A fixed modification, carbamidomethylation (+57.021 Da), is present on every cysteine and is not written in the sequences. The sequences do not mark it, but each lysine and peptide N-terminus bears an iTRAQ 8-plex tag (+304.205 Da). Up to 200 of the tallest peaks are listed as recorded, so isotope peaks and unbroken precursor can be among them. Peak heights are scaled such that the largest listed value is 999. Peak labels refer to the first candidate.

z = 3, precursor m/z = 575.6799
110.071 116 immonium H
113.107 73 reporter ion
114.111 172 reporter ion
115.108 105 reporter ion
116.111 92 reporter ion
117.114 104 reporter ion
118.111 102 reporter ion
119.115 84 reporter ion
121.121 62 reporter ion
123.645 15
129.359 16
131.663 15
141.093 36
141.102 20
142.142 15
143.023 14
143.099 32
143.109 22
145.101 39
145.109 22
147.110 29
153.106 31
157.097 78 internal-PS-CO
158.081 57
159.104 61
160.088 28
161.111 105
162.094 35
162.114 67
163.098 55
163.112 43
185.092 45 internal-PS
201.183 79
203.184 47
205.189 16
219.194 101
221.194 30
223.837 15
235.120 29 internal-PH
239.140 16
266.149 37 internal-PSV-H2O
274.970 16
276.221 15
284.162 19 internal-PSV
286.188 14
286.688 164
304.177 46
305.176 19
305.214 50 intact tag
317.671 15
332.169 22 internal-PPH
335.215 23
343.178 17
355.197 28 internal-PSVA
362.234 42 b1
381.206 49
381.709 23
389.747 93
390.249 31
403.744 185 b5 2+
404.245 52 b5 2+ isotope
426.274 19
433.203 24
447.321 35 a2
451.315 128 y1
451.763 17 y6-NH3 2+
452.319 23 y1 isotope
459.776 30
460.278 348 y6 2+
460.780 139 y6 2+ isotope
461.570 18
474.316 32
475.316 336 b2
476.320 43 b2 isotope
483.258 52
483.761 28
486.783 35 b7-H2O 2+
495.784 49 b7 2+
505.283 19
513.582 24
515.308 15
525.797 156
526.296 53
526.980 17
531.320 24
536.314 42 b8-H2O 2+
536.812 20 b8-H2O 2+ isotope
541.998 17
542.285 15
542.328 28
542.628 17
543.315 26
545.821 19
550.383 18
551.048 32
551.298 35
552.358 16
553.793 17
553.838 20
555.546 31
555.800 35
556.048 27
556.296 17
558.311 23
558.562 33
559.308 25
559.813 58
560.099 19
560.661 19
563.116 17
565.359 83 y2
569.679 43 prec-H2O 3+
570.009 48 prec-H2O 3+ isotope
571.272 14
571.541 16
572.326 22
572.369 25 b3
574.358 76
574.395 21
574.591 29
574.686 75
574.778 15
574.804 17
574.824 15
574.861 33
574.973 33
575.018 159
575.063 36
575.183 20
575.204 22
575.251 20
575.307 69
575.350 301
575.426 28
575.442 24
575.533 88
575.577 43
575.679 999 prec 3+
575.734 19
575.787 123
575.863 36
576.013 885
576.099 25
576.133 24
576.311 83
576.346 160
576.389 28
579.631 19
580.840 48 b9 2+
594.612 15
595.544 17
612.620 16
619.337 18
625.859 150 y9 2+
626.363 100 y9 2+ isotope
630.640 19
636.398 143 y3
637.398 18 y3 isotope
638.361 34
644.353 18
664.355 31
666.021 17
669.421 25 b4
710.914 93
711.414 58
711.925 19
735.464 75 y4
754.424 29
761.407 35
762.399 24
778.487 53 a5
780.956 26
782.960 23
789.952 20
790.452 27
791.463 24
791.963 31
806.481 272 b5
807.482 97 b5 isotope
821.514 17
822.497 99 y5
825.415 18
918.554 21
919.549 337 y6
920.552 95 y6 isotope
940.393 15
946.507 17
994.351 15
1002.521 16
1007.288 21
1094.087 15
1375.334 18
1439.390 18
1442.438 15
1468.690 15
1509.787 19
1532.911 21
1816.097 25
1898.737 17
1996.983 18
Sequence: GIPPHPSVANK
Match confidence: confident
Modified residues: only the fixed ones
Molecular formula: C64[13C]14H129N21[15N]2O20
Monoisotopic mass: 1724.0195 Da
Precursor error: -0.9 ppm
Explained intensity: 47%
Observed mass: 1724.018 Da
Residues whose order the peaks leave open: none

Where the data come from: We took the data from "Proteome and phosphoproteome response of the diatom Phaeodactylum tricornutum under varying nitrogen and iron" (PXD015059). In terms of species, the sample is from Phaeodactylum tricornutum. Sample conditions: material: cells; fraction: fraction 1. The spectra were recorded on LTQ Orbitrap Velos.